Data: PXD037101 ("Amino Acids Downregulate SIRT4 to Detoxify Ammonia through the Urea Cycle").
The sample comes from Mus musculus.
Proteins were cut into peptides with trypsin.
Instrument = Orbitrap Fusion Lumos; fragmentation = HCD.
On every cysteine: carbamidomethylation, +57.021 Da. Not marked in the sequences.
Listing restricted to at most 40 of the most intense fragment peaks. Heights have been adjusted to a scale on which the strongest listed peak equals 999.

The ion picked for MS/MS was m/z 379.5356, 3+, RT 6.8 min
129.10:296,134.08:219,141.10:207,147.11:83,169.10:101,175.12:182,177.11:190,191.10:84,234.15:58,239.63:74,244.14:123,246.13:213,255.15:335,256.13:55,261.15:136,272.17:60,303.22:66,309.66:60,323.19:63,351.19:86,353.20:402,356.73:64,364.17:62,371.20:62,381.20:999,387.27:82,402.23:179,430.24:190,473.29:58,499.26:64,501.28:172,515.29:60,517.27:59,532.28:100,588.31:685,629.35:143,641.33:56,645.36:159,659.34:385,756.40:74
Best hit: RSHPASASAPR
Certainty: 99%
Close rivals: none in contention
Modifications: none
Elemental formula: C46H77N19O15
Monoisotopic mass: 1135.5847 Da
Share of listed intensity explained: 64%
Bonds covered: 8 of 10
Taxon: Mus musculus
Precursor neutral mass: 1135.585 Da
Residues the ladder does not order: R1-S2, S8-A9
Fragment matches: 381.20 b3, 588.31 y6, 353.20 a3, 659.34 y7, 255.15 y2-NH3, 141.10 int(PA-CO), 430.24 y4, 175.12 y1, 501.28 y5, 244.14 b2, 169.10 int(PA), 191.10 b3^2, 756.40 y8, 239.63 b4^2, 364.17 b3-NH3, 309.66 b6-H2O^2, 272.17 y2, 641.33 y7-H2O, 256.13 int(PAS)